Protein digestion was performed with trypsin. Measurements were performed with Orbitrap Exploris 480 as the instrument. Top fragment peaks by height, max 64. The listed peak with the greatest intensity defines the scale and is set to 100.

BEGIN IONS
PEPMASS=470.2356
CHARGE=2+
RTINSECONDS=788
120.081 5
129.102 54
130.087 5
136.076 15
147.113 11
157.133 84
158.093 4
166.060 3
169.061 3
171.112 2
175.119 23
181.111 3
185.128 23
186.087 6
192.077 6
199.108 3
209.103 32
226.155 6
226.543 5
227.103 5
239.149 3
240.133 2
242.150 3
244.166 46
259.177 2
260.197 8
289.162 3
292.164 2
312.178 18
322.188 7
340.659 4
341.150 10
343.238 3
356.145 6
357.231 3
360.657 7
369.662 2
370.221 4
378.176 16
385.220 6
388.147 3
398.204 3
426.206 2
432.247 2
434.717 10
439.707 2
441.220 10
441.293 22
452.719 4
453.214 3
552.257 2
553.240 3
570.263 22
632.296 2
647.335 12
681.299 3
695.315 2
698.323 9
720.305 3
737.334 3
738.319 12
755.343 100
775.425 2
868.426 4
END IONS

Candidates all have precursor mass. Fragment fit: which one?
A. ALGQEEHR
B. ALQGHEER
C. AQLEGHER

Best fit: A

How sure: very strong, 99%
Explained peaks:
157.133 a2
158.093 y1-NH3
171.112 internal LG
175.119 y1
185.128 b2
186.087 internal GQ
242.150 b3
312.178 y2
340.659 y5-H2O²⁺
341.150 y5-NH3²⁺
369.662 y6-NH3²⁺
378.176 y6²⁺
426.206 y7-NH3²⁺
434.717 y7²⁺
441.220 y3
552.257 y4-H2O
553.240 y4-NH3
570.263 y4
681.299 y5-NH3
698.323 y5
737.334 y6-H2O
738.319 y6-NH3
755.343 y6
868.426 y7